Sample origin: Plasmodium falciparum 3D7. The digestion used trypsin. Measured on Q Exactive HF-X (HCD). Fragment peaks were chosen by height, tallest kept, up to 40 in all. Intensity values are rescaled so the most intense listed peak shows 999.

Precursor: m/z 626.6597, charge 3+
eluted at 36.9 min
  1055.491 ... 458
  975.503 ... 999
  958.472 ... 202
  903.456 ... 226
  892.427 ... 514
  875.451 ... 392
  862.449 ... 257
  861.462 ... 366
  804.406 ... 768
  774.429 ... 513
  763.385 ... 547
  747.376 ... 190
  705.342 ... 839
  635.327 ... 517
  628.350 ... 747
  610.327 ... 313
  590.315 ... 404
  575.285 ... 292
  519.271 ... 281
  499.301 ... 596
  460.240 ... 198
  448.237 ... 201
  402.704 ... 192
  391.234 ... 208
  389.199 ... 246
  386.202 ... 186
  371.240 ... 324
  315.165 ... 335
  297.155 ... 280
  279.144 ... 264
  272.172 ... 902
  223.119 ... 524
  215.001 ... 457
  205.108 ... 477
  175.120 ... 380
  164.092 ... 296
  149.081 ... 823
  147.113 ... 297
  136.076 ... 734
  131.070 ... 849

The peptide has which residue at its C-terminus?
The residue is arginine (R).

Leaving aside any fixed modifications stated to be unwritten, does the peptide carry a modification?
No, none to report.

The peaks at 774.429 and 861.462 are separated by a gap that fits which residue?
Observed difference: 87.033. Matching residue: serine (S). Residue mass: 87.032.

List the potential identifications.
{"KYVNQNGVNSFQQVPR": "very strong, 99%"}

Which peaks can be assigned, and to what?
975.503 (y8), 272.172 (y2), 804.406 (b7), 136.076 (immonium Y), 499.301 (y4), 774.429 (y6), 875.451 (y15(2+)), 175.120 (y1), 861.462 (y7), 371.240 (y3), 610.327 (y5-NH3), 903.456 (b8), 391.234 (b3), 958.472 (y8-NH3), 402.704 (b7(2+)), 747.376 (b6)